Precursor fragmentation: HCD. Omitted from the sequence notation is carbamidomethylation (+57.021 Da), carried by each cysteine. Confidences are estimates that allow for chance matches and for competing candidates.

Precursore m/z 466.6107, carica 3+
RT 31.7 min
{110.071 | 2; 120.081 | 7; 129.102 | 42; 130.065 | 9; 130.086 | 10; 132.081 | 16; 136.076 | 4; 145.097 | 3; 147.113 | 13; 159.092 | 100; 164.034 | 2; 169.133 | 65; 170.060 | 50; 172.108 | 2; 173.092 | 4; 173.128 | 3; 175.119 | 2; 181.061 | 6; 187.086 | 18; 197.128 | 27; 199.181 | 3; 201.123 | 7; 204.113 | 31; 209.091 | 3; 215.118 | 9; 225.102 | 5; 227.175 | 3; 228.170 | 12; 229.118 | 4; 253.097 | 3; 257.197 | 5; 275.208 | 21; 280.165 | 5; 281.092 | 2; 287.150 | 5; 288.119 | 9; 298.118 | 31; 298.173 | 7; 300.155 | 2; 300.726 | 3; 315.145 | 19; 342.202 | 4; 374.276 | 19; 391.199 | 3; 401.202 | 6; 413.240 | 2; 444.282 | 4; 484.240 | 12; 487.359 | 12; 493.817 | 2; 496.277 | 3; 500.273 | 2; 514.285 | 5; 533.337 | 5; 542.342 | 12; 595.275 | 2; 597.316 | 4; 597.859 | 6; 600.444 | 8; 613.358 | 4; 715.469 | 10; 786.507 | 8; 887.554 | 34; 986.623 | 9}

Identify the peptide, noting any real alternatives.
WQPVTADLIVKK
Assignment confidence: high, 99%

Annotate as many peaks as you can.
y1 147.113
y2 275.208
y3 374.276
y4 487.359
y5 600.444
y5^2 300.726
y6 715.469
y7 786.507
y8 887.554
y8^2 444.282
y9 986.623
y9^2 493.817
y10^2 542.342
b2 315.145
y1-18 129.102
y1-17 130.086
y2-18 257.197
y10-18^2 533.337
y11-17^2 597.859
b2-17 298.118
a2 287.150
internal TA-28 145.097
internal PV-28 169.133
internal TA 173.092
internal VT-28 173.128
internal PV 197.128
internal LI-28 199.181
internal VT 201.123
internal LI 227.175
internal VK 228.170
internal DL 229.118
internal PVT-18 280.165
internal TAD 288.119
internal PVT 298.173
internal ADL 300.155
internal DLI 342.202
internal TADL 401.202
internal ADLI 413.240
internal PVTAD 484.240
immonium W 159.092

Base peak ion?
For m/z 159.092, the assignment is immonium W: the immonium ion of tryptophan.